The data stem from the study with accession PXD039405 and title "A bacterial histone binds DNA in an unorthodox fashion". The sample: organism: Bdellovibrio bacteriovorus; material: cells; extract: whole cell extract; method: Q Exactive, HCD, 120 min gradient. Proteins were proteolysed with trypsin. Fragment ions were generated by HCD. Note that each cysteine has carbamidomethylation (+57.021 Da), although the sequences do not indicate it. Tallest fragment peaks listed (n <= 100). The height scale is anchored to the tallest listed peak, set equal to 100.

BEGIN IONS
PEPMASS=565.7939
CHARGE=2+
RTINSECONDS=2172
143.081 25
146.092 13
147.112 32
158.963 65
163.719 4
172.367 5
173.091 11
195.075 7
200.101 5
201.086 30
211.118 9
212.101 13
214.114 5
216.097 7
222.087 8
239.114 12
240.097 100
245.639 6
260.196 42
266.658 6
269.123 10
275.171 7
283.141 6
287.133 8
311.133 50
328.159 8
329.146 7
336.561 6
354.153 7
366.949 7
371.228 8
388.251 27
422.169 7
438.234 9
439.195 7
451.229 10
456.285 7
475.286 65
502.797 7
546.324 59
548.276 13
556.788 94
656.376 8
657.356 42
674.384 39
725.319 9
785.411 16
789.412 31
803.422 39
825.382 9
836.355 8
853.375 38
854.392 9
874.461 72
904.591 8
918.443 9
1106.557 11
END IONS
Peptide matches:
1) QQAEQASQLK	99%
Modifications: none; Elemental formula: C46H79N15O18; Mass error: +0.4 ppm; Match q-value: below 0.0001; Protein: histidine kinase (B9G79_15480, A0A1Z3NBL2); Position in protein: 289-298; Organism: Bdellovibrio bacteriovorus; Observed mass: 1129.573 Da; Residues whose order the peaks leave open: none
Identified fragments:
  147.112 y1
  173.091 internal-AE-CO
  200.101 internal-QA
  201.086 internal-AE
  216.097 internal-SQ
  239.114 b2-H2O
  240.097 b2-NH3
  260.196 y2
  269.123 internal-QAS-H2O
  287.133 internal-QAS
  311.133 b3-NH3
  328.159 b3
  329.146 internal-QAE
  371.228 y3-NH3
  388.251 y3
  439.195 b4-H2O
  475.286 y4
  546.324 y5
  556.788 precursor-H2O^2
  656.376 y6-H2O
  657.356 y6-NH3
  674.384 y6
  725.319 b7-H2O
  785.411 y7-H2O
  803.422 y7
  853.375 b8-H2O
  874.461 y8